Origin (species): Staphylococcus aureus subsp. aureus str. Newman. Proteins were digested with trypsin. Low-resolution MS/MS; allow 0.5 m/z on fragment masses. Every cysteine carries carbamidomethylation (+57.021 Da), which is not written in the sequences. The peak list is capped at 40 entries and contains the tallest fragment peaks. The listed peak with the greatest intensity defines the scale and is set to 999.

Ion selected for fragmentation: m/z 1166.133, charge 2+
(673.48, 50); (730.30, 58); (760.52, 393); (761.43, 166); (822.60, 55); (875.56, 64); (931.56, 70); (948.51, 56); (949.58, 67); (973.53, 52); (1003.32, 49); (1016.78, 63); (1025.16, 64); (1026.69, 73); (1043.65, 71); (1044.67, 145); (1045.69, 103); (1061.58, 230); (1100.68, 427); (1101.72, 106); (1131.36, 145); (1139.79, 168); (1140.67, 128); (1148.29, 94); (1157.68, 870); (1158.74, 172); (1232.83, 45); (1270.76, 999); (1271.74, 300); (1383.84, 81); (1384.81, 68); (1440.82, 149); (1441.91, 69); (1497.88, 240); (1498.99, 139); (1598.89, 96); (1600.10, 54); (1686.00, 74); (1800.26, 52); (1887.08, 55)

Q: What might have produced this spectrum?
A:
#1 LAFISNSTGGILGPQDSYLLVR(+10) (prob. 0.99)

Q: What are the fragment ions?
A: 1270.76 -> y11, 1100.68 -> y9, 760.52 -> y6, 1271.74 -> y11 iso1, 1497.88 -> y14, 1061.58 -> b11, 1139.79 -> y10-H2O, 761.43 -> y6 iso1, 1440.82 -> y13, 1044.67 -> b11-NH3, 1498.99 -> y14 iso1, 1101.72 -> y9 iso1, 1045.69 -> b11-NH3 iso1, 1598.89 -> y15, 1383.84 -> y12, 1686.00 -> y16, 1043.65 -> b11-H2O, 931.56 -> b10-NH3, 1441.91 -> y13 iso1, 1384.81 -> y12 iso1, 875.56 -> y7, 948.51 -> b10, 1887.08 -> y18, 673.48 -> y5

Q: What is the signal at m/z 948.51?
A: Peak at m/z 948.51, assigned b10: the first 10 residues (LAFISNSTGG), charge 1+.

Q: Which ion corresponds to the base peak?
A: Peak at m/z 1270.76, assigned y11: the last 11 residues (LGPQDSYLLVR), charge 1+.

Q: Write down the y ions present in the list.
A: y5, y6, y7, y9, y11, y12, y13, y14, y15, y16 and y18.